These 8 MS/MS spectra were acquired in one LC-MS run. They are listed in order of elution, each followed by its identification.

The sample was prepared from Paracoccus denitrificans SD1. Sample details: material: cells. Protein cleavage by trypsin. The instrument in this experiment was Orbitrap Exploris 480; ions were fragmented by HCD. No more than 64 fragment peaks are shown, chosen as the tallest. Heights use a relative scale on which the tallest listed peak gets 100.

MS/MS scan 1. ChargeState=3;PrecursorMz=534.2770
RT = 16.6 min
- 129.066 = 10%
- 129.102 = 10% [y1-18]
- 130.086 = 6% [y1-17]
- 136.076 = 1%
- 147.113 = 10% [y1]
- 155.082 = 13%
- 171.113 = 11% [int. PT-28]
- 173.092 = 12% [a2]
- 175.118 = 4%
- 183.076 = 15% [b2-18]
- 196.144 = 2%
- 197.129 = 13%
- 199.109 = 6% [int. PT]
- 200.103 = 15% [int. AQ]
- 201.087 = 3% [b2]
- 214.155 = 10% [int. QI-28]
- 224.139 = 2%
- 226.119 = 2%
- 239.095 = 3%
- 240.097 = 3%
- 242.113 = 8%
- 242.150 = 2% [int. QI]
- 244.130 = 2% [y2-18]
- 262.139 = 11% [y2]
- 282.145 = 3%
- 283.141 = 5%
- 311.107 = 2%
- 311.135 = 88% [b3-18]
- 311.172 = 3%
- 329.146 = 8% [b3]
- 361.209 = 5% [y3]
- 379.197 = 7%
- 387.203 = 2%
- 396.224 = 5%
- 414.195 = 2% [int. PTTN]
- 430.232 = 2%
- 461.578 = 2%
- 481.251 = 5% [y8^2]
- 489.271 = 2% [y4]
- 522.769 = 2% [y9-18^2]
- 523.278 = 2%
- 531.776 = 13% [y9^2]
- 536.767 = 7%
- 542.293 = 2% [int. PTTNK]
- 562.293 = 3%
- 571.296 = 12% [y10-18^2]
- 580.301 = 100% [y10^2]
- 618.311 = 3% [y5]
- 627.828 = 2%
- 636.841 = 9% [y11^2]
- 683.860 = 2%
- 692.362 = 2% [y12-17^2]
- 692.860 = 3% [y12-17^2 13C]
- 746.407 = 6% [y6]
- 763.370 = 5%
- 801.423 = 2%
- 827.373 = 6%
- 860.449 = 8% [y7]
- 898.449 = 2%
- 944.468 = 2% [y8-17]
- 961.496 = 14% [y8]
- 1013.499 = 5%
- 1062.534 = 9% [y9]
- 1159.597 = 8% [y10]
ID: EAQIPTTNKEQVDK
ID confidence: confident
Alternative assignments: none
Calculated mass: 1599.8104 Da
Share of listed intensity explained: 77%
Order not shown by the fragments: E1-A2

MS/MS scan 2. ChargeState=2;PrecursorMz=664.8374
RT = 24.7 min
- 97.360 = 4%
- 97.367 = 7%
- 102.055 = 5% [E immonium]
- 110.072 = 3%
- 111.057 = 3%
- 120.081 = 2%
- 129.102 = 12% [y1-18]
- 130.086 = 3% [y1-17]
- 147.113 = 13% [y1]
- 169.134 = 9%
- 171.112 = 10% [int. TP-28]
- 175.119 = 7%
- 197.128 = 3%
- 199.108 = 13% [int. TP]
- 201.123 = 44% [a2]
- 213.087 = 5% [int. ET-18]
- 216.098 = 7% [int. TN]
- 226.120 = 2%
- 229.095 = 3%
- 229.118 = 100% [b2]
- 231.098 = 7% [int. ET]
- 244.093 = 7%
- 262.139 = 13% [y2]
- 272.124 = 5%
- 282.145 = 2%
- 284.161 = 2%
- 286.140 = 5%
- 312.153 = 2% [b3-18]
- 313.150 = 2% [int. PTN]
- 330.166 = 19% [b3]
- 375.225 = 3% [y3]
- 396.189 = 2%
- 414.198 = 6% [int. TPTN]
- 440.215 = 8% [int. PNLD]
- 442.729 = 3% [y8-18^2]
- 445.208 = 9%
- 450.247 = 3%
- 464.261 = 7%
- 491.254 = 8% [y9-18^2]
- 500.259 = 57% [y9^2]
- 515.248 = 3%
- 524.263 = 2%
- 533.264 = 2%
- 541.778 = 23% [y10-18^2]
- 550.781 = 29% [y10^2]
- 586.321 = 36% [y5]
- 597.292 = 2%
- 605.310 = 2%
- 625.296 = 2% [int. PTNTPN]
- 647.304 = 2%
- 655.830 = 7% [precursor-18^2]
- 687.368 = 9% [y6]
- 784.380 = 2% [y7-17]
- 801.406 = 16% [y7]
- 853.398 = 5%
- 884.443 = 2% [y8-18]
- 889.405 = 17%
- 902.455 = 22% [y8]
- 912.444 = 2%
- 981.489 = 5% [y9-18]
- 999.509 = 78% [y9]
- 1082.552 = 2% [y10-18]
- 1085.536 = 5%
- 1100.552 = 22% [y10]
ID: VETPTNTPNLDK
ID confidence: confident
Alternative assignments: none
Calculated mass: 1327.6620 Da
Share of listed intensity explained: 83%
Order not shown by the fragments: V1-E2, P8-N9

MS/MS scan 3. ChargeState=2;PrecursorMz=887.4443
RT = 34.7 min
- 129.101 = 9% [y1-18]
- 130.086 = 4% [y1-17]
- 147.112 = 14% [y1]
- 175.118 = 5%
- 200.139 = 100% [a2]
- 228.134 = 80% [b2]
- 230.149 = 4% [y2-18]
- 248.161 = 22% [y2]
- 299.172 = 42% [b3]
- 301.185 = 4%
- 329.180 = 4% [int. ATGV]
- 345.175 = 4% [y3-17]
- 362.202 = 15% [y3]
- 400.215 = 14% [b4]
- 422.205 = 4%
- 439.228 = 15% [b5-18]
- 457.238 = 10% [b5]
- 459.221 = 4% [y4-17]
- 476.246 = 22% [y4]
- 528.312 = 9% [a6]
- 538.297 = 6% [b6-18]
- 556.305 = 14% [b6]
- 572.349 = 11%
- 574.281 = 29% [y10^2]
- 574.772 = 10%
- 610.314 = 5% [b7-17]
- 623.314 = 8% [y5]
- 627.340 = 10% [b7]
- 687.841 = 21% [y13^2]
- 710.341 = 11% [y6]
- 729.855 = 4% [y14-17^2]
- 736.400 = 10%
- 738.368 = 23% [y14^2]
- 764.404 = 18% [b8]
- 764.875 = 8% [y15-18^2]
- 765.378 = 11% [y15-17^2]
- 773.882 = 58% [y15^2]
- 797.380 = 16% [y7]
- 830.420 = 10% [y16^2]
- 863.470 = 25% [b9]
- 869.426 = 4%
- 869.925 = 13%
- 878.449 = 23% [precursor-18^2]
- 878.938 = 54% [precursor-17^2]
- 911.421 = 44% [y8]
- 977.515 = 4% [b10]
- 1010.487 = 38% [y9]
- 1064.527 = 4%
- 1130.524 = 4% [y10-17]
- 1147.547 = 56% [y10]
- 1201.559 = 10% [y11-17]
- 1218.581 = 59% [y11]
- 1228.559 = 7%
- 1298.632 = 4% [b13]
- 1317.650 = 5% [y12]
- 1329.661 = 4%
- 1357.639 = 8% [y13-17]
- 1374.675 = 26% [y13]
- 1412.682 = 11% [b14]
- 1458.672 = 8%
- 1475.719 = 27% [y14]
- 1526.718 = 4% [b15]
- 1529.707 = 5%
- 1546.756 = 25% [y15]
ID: NIATGVAHVNSSFNNTK
ID confidence: confident
Alternative assignments: none
Calculated mass: 1772.8806 Da
Share of listed intensity explained: 92%
Order not shown by the fragments: none

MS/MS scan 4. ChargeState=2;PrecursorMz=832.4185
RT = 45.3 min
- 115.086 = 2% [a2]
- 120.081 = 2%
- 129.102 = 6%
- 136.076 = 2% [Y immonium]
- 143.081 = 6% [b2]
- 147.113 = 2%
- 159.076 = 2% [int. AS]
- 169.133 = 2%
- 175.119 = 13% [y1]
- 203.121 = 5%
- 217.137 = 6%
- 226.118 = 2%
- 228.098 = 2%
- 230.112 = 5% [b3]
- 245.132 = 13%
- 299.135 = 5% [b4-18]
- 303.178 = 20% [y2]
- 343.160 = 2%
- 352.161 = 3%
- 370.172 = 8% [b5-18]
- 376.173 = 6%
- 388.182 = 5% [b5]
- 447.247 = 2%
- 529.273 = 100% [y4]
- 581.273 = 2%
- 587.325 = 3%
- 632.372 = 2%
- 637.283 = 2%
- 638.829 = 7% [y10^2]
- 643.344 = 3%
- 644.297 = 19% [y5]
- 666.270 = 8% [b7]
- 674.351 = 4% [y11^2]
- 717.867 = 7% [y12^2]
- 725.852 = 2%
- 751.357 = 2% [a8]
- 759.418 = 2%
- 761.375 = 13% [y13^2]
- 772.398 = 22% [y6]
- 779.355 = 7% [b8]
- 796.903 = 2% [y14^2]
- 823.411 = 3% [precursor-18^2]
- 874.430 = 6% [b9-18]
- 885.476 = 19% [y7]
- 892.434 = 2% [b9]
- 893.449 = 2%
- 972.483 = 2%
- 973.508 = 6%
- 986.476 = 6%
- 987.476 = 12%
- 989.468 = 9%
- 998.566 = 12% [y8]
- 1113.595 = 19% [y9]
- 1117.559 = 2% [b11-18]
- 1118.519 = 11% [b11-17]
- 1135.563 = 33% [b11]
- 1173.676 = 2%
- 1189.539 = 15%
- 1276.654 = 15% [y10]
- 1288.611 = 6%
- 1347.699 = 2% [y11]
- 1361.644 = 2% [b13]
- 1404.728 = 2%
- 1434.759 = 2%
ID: AASSAYDLLKDPEQR
ID confidence: confident
Alternative assignments: none
Calculated mass: 1662.8213 Da
Share of listed intensity explained: 75%
Order not shown by the fragments: P12-E13

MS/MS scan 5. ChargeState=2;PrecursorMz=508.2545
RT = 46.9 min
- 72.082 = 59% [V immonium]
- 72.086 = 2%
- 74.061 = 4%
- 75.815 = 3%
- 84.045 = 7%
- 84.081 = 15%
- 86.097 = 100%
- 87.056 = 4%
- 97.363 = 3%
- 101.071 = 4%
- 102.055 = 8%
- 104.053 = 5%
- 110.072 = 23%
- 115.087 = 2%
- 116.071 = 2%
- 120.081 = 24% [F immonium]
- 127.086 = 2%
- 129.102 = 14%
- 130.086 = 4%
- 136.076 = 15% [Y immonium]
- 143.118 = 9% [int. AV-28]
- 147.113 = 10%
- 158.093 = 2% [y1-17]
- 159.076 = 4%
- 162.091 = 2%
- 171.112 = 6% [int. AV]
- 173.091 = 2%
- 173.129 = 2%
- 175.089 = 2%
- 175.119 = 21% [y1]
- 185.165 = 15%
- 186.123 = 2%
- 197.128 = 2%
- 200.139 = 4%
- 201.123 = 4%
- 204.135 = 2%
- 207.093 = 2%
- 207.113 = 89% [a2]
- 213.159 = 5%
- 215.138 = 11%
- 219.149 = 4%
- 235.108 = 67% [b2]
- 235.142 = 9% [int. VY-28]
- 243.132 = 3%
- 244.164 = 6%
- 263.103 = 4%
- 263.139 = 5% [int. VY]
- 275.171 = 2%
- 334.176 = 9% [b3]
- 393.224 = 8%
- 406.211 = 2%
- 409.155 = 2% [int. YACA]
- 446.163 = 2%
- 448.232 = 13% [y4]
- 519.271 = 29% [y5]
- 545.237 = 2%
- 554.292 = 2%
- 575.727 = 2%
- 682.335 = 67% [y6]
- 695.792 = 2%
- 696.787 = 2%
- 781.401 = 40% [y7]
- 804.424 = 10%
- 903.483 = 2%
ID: SFVYACAVR
ID confidence: fairly confident
Alternative assignments: none

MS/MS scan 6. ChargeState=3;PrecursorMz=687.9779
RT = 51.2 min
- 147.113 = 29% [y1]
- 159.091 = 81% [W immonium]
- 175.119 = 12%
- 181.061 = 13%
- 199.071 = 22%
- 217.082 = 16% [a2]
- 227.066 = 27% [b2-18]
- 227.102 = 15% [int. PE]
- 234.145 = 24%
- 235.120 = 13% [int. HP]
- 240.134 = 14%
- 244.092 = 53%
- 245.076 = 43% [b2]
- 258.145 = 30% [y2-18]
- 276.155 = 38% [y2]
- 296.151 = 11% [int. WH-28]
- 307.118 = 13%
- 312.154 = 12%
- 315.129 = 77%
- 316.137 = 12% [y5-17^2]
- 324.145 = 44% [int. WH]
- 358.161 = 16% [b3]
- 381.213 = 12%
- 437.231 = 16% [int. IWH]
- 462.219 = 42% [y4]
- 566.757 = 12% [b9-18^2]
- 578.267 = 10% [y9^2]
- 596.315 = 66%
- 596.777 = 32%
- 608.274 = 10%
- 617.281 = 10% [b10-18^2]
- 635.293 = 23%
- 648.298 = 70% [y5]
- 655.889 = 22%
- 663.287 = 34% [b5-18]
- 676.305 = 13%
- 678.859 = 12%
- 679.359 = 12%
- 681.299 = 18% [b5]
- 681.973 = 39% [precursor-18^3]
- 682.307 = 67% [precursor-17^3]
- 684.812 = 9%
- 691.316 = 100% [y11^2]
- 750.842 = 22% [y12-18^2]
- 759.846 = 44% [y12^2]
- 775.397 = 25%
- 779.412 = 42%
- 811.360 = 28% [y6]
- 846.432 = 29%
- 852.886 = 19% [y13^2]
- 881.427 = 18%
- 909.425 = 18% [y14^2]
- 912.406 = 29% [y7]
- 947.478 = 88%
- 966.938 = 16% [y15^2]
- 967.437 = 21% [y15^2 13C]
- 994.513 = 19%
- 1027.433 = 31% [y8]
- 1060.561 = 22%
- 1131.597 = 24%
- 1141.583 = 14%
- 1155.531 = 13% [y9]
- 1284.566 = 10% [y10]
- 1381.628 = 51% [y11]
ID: EDIWHPEKDTYWGEEK
ID confidence: confident
Alternative assignments: none
Calculated mass: 2060.9116 Da
Share of listed intensity explained: 60%
Order not shown by the fragments: G13-E14

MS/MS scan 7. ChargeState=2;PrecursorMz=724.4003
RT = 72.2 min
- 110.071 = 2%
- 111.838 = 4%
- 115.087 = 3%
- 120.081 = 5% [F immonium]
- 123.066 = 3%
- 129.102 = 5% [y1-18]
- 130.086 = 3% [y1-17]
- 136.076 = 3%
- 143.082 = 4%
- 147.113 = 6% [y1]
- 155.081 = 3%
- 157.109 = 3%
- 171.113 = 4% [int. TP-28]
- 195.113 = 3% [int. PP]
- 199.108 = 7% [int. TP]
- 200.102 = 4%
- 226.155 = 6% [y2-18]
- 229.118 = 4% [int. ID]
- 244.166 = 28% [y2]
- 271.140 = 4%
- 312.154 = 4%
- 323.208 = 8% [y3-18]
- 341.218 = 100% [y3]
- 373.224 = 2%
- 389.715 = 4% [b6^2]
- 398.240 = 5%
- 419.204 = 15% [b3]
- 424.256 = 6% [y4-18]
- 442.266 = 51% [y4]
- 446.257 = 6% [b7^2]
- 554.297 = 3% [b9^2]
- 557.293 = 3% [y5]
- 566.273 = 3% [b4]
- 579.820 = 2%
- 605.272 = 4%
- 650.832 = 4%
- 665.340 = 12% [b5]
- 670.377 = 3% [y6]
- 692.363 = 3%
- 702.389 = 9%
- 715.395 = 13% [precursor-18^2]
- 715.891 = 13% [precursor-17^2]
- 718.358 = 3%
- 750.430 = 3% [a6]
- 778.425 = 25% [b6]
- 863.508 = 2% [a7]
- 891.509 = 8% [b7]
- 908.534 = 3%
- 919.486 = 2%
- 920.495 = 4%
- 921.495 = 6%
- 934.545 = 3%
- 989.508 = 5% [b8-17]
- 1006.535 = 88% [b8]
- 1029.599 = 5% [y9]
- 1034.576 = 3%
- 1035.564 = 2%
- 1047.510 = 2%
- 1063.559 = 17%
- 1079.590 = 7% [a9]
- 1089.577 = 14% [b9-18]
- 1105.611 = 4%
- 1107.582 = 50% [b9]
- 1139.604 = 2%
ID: RFDFVIIDTPPK
ID confidence: confident
Alternative assignments: none
Calculated mass: 1446.7871 Da
Share of listed intensity explained: 82%
Order not shown by the fragments: R1-D3

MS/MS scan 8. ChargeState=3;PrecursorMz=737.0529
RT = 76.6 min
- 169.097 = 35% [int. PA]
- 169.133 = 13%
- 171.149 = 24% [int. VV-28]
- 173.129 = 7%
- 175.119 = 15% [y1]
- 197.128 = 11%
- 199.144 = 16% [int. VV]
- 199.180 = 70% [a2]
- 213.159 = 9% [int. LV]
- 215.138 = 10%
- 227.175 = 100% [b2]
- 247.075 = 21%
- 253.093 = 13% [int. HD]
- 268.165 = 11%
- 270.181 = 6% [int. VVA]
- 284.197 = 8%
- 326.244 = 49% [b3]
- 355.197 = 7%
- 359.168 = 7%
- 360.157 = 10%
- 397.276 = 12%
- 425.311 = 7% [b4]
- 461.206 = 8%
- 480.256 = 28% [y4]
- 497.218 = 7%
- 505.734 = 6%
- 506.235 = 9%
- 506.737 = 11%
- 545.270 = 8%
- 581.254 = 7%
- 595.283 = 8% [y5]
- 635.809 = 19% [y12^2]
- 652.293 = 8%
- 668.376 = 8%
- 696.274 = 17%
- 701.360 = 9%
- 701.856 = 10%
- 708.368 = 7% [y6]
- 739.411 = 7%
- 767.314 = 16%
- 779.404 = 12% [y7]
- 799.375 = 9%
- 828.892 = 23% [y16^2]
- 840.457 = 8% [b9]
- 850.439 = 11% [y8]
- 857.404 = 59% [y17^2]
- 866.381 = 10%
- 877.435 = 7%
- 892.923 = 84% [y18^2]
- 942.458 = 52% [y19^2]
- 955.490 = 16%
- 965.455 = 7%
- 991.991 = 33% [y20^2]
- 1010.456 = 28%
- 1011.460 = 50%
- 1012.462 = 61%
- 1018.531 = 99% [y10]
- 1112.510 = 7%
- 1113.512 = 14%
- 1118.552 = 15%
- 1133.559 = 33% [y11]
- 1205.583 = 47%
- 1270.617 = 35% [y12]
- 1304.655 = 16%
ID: LLVVAGPCSVHDPAAALDYAAR
ID confidence: fairly confident
Alternative assignments: none